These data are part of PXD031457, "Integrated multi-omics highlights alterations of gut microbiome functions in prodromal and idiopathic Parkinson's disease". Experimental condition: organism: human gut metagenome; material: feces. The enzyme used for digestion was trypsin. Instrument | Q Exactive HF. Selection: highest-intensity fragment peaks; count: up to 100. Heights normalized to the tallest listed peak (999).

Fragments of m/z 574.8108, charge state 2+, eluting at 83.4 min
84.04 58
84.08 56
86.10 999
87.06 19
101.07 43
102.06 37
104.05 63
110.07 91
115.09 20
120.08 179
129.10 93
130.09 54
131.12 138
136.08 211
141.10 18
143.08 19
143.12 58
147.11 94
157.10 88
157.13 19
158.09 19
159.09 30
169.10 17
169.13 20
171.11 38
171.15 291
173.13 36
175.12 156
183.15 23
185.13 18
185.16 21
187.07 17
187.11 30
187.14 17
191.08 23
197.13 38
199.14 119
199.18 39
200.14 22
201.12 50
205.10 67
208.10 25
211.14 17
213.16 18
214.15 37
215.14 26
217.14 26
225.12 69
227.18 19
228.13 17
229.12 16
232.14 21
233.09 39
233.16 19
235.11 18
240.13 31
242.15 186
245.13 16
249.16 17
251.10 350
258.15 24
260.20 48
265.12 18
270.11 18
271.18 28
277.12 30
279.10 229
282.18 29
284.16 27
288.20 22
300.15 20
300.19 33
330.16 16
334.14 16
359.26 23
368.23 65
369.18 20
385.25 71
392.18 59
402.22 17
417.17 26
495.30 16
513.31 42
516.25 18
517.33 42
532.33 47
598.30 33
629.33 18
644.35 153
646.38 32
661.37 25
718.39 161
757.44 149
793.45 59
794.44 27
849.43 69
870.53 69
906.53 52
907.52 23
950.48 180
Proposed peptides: {"VVTMGEIMLR": 0.99}
Theoretical neutral mass: 1147.6093 Da
Intensity explained: 37%
Peak assignments:
immonium L/I	86.10
a(2)	171.15
y(8)	950.48
y(6)	718.39
y(1)	175.12
b(2)	199.14
y(7)	849.43
immonium M	104.05
immonium E-H2O	84.04
y(4)	532.33
immonium E	102.06
b(3)	300.19
b(3)-H2O	282.18
y(2)-NH3	271.18
y(5)	661.37
y(2)	288.20
int GEI	300.15
y(1)-NH3	158.09
y(3)-NH3	402.22